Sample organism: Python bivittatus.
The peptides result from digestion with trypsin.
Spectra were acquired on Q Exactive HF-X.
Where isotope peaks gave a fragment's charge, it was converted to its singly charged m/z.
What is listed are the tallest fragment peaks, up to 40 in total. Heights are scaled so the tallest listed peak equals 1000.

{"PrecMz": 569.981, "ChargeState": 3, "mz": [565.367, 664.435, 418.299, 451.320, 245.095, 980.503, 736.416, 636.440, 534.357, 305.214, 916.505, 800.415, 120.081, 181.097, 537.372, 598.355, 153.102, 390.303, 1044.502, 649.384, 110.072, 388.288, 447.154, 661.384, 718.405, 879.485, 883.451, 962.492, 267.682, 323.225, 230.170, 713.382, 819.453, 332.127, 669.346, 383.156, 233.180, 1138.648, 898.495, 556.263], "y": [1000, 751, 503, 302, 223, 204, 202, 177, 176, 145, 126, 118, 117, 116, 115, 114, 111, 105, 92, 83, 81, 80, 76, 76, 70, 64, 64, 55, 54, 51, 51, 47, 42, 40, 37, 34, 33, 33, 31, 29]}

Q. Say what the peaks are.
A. 451.320 y1 +K[+304.2071], 598.355 y2 +M[+15.9949], 713.382 y3 +D, 800.415 y4 +S, 1044.502 y6 +PM[+15.9949], 418.299 b1 +[+304.2071]-L, 565.367 b2 +F, 664.435 b3 +V, 534.357 y2-CH4SO, 649.384 y3-CH4SO, 736.416 y4-CH4SO, 883.451 y5-CH4SO, 980.503 y6-CH4SO, 390.303 a1, 537.372 a2, 636.440 a3, 245.095 internal PM[+15.9949], 332.127 internal PM[+15.9949]S, 447.154 internal PM[+15.9949]SD, 120.081 imm. F, 305.214 intact tag

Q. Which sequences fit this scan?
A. [+304.2071]-LFVPM[+15.9949]SDM[+15.9949]K[+304.2071] (high)

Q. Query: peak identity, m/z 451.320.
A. m/z 451.320 is y1: the last residue (K), charge 1+.

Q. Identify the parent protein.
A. Titin (TTN, A0A9F5I8Y1), residues 31287 to 31295.

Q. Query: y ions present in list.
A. y1, y2, y3, y4 and y6.